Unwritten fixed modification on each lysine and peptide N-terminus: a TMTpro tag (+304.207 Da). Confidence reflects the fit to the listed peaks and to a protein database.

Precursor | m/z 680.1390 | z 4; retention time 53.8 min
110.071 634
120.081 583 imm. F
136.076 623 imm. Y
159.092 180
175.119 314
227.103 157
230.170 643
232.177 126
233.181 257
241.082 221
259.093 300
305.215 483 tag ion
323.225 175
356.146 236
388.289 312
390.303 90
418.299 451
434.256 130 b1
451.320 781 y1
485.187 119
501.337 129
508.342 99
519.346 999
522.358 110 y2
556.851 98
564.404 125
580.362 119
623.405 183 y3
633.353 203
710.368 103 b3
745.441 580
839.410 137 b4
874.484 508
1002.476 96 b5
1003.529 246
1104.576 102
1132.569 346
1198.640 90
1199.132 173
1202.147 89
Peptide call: EFEEYIRDKYITAK (0.99)
Modified residues: only the fixed ones; Calculated monoisotopic mass: 2716.5258 Da; Precursor error: +0.4 ppm; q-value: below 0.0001; Protein: Transcription elongation regulator 1 (TCERG1, O14776); Organism: Homo sapiens

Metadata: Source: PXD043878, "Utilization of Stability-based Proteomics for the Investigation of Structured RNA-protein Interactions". The sample material stems from Homo sapiens. Experimental condition: strain: LNCaP; material: nuclear lysate. The protease used was trypsin. MS2 spectra: HCD, acquired on Orbitrap Exploris 480.